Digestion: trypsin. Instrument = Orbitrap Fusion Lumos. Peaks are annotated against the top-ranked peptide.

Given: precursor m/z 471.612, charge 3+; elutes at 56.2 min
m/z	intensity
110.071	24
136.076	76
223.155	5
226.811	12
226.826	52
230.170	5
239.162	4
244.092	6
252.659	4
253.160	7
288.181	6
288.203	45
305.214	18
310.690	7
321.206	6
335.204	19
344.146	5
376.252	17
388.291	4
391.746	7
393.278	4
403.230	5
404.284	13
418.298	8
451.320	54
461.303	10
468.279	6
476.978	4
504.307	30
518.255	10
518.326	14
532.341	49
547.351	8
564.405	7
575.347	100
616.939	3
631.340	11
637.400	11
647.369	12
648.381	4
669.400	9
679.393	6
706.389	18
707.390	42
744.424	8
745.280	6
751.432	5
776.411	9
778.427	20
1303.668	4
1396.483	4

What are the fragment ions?
288.203 -> y2 +IR; 403.230 -> y3 +D; 518.255 -> y4 +N(+0.98); 631.340 -> y5 +I; 744.424 -> y6 +I; 404.284 -> b1 +(+304.21)-V; 461.303 -> b2 +G; 532.341 -> b3 +A; 669.400 -> b4 +H; 335.204 -> b4(2+); 391.746 -> b5(2+) +I; 344.146 -> int IN(+0.98)D; 110.071 -> Imm-H; 305.214 -> whole tag

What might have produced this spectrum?
(+304.21)-VGAHIIN(+0.98)DIR
Confidence: very high, 99%

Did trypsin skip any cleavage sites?
None.

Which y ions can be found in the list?
y2, y3, y4, y5 and y6.

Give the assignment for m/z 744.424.
Identity of m/z 744.424: y6 - the last 6 residues (IINDIR), charge 1+.

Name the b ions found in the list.
b1, b2, b3, b4 and b5.